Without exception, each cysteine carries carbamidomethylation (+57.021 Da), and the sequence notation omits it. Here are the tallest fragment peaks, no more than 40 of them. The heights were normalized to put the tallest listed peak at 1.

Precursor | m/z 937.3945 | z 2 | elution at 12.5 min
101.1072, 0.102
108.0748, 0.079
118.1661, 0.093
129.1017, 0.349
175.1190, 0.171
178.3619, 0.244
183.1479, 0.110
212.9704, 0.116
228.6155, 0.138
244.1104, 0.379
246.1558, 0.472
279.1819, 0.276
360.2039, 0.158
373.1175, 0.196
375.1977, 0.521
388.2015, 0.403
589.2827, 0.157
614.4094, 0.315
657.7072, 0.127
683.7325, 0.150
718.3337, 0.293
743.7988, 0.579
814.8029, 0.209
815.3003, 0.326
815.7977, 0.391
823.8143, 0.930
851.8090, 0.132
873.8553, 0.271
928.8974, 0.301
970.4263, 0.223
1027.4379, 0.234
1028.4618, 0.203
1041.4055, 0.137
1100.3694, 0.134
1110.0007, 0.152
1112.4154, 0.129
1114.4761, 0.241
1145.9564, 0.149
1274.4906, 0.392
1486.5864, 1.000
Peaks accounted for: y1 (175.1190); y2 (246.1558); y3 (375.1977); y5 (589.2827); y6 (718.3337); y8 (970.4263); y9 (1027.4379); y10 (1114.4761); y11 (1274.4906); y13 (1486.5864); y13++ (743.7988); y14++ (823.8143); b3 (388.2015); b9 (1041.4055); y14-H2O++ (814.8029); y14-NH3++ (815.3003); a1 (101.1072); a3 (360.2039); parent-NH3++ (928.8974); internal CPD (373.1175); y14-NH3++ isotope (815.7977)
Best match: KVCPDCSGHDEVDEAR
Estimated confidence: 99%
Elemental formula: C73H116N24O30S2
Calculated monoisotopic mass: 1872.7731 Da
Mass error: +0.7 ppm
Explained intensity: 68%
Bonds covered: 12 of 15
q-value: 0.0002
Observed mass: 1872.774 Da
Stretches of unproven order: K1-V2, P4-D5, V12-D13

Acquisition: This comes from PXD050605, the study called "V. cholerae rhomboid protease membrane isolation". Sample origin: Vibrio cholerae O1 biovar El Tor str. N16961. Proteins were cut into peptides with trypsin. The instrument used was Orbitrap Fusion Lumos.